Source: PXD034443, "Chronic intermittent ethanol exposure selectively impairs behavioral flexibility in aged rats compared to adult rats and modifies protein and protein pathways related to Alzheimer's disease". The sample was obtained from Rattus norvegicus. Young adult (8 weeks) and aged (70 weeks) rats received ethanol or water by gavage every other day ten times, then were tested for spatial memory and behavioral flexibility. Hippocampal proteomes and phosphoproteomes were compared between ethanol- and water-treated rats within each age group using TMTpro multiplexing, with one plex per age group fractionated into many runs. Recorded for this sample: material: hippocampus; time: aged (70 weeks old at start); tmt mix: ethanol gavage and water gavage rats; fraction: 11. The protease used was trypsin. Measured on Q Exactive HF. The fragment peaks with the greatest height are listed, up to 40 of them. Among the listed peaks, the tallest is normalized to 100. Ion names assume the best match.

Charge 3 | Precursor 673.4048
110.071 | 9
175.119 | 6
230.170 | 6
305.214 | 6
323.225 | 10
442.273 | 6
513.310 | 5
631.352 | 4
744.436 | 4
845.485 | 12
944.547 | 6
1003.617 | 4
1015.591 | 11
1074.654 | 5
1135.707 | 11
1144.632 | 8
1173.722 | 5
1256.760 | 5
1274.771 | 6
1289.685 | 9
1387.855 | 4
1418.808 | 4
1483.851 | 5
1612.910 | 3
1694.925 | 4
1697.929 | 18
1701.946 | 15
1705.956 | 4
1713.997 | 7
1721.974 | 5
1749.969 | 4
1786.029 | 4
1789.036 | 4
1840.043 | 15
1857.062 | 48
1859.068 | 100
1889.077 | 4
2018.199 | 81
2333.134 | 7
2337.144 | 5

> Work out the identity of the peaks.
175.119 y1 +R; 631.352 y5; 744.436 y6 +I; 845.485 y7 +T; 944.547 y8 +V; 1015.591 y9 +A; 1144.632 y10 +E; 442.273 b1 +(tmtpro)-H; 1003.617 b3 +K(tmtpro)E; 1074.654 b4 +A; 1173.722 b5 +V; 1274.771 b6 +T; 1387.855 b7 +I; 1256.760 b6-H2O; 2018.199 precursor; 110.071 imm(H); 305.214 tag ion

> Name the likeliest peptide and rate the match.
(tmtpro)-HK(tmtpro)EAVTILSQQR
Confidence in the match: 99%

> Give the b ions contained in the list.
b1, b3, b4, b5, b6 and b7.

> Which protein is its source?
Golgi-associated PDZ and coiled-coil motif-containing protein (Gopc, A0A8I5ZTW6), residues 350 to 361.

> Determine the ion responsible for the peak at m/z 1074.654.
The signal at m/z 1074.654 corresponds to b4, namely the first 4 residues (HKEA), charge 1+.